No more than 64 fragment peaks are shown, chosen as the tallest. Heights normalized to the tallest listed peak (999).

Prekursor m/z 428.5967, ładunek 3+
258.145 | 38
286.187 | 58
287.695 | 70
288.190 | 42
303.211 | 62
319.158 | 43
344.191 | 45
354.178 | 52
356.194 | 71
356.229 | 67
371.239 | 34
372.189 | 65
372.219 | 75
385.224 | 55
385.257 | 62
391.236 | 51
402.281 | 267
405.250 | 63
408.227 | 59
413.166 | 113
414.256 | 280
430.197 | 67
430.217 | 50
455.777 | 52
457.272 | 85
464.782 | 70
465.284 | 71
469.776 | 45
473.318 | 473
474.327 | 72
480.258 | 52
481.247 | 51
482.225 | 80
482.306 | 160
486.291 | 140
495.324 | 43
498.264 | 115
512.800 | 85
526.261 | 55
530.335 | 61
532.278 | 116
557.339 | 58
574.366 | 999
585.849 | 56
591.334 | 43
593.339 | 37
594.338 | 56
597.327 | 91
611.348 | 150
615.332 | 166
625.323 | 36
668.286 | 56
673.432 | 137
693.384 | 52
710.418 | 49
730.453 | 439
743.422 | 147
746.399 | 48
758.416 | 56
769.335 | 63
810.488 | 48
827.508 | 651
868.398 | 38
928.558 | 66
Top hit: LKNTPGVTAVKR
Assignment confidence: 99%
Calculated mass: 1282.7721 Da | Precursor mass error: -3.0 ppm | Neutral mass: 1282.768 Da | Order not shown by the fragments: K2-N3, K11-R12
Assignments:
258.145 | 38 internal GVT
286.187 | 58 y2-NH3
287.695 | 70 ?
288.190 | 42 ?
303.211 | 62 y2
319.158 | 43 ?
344.191 | 45 internal KNT
354.178 | 52 ?
356.194 | 71 ?
356.229 | 67 b3
371.239 | 34 ?
372.189 | 65 ?
372.219 | 75 ?
385.224 | 55 ?
385.257 | 62 y3-NH3
391.236 | 51 ?
402.281 | 267 y3
405.250 | 63 y8-H2O++
408.227 | 59 ?
413.166 | 113 ?
414.256 | 280 y8++
430.197 | 67 ?
430.217 | 50 ?
455.777 | 52 y9-H2O++
457.272 | 85 b4
464.782 | 70 y9++
465.284 | 71 y9++ iso1
469.776 | 45 ?
473.318 | 473 y4
474.327 | 72 ?
480.258 | 52 ?
481.247 | 51 ?
482.225 | 80 ?
482.306 | 160 ?
486.291 | 140 ?
495.324 | 43 ?
498.264 | 115 ?
512.800 | 85 y10-H2O++
526.261 | 55 ?
530.335 | 61 ?
532.278 | 116 ?
557.339 | 58 y5-NH3
574.366 | 999 y5
585.849 | 56 y11++
591.334 | 43 ?
593.339 | 37 b6-H2O
594.338 | 56 ?
597.327 | 91 ?
611.348 | 150 b6
615.332 | 166 ?
625.323 | 36 ?
668.286 | 56 ?
673.432 | 137 y6
693.384 | 52 b7-NH3
710.418 | 49 b7
730.453 | 439 y7
743.422 | 147 ?
746.399 | 48 ?
758.416 | 56 ?
769.335 | 63 ?
810.488 | 48 y8-NH3
827.508 | 651 y8
868.398 | 38 ?
928.558 | 66 y9

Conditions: The sample was prepared from Flavobacterium sp. F52. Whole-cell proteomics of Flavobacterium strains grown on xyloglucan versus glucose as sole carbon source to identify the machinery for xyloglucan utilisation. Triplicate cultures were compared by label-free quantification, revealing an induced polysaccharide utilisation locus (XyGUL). Cultures harvested at mid-late growth, lysed by boiling in LDS buffer, single SDS-PAGE gel band excised, reduced/alkylated, trypsin digested; nanoLC-ESI-MS/MS on Orbitrap Fusion, 60 min gradient, 25 cm column; MaxQuant LFQ. Sample details: strain: DSM2064 (UW101); material: whole cells; medium: minimal A medium with glucose. The digest was prepared with trypsin. MS instrument: Orbitrap Fusion.